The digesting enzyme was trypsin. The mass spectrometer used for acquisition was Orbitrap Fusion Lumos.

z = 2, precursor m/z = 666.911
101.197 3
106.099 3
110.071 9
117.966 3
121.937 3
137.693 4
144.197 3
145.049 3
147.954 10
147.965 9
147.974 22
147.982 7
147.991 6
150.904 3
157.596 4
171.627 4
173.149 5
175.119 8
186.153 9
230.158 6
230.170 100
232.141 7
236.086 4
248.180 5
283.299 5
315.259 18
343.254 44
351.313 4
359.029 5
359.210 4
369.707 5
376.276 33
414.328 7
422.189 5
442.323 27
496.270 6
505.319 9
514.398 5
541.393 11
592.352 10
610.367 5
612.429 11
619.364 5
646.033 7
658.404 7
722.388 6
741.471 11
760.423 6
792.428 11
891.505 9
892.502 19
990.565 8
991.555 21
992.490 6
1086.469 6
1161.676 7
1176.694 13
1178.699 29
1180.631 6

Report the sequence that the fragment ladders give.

The precursor ion (m/z 666.911, charge 2+) has a neutral mass of 1331.807 Da.

y series read C-terminus first; origin at water plus a proton (19.018):
y1 376.276: +357.258 = K(+229.16)
y2 505.319: +129.043 = E
y3 592.352: +87.033 = S
y5 792.428: +200.076 = a mass that would fit A + E, or C + P
y6 891.505: +99.077 = V
y7 990.565: +99.060 = V
MH+ exceeds the last y ion by 342.25, corresponding to L/I with the terminal +229.16

The b ions, taken from the N-terminus, build up from a proton (1.007):
b1 343.254: +342.247 = L/I with the terminal +229.16
b2 442.323: +99.069 = V
b3 541.393: +99.070 = V
b4 612.429: +71.036 = A
b5 741.471: +129.042 = E
Taking water and the last b ion from MH+ leaves 573.33 = residues left unassigned

(tmt)-LVVAESEK(tmt) matches; calculated mass 1331.807 Da. The steps do not tell L from I, so the letters chosen there are not shown by the ladders.

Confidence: confident, 99%
Fragment ions: y1 376.276 | y2 505.319 | y3 592.352 | y5 792.428 | y6 891.505 | y7 990.565 | b1 343.254 | b2 442.323 | b3 541.393 | b4 612.429 | b5 741.471 | a1 315.259 | a2 414.328 | precursor-NH3++ 658.404 | cleaved tag 230.170